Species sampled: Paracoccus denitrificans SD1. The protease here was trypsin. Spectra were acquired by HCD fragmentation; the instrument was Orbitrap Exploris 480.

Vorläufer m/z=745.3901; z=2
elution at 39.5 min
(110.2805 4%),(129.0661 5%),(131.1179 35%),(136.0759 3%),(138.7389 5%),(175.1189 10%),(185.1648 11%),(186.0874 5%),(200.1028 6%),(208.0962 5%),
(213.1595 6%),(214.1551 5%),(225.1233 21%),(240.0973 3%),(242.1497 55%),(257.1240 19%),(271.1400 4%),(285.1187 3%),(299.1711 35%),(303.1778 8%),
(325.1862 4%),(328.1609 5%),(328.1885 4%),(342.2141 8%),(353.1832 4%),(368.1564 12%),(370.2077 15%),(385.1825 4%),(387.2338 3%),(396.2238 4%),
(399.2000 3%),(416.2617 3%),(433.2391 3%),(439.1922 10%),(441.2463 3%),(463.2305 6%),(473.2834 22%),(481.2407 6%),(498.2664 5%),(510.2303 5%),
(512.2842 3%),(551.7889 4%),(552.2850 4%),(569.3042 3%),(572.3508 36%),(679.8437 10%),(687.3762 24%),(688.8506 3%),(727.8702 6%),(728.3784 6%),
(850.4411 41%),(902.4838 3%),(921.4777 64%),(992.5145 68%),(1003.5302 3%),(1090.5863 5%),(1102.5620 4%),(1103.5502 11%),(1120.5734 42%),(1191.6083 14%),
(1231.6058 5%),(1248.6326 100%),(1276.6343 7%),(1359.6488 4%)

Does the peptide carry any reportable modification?
No, nothing to report.

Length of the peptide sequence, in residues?
Its length is 14 residues.

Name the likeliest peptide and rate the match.
#1 LQGAQAAYDVGIQR (0.99)

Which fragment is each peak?
internal GA 129.0661, imm(Y) 136.0759, y1+ 175.1189, internal QG 186.0874, internal AQ 200.1028, a2+ 214.1551, b2-NH3+ 225.1233, b2+ 242.1497, internal QGA 257.1240, internal AQA 271.1400, b3+ 299.1711, y2+ 303.1778, internal GAQA 328.1609, a4+ 342.2141, b4-NH3+ 353.1832, b4+ 370.2077, internal QGAQ 385.1825, y3+ 416.2617, y4+ 473.2834, b5-NH3+ 481.2407, b5+ 498.2664, y10-H2O++ 551.7889, b6+ 569.3042, y5+ 572.3508, y13-H2O++ 679.8437, y6+ 687.3762, y13++ 688.8506, y7+ 850.4411, y8+ 921.4777, y9+ 992.5145, y10-H2O+ 1102.5620, y10-NH3+ 1103.5502, y10+ 1120.5734, y11+ 1191.6083, y12-NH3+ 1231.6058, y12+ 1248.6326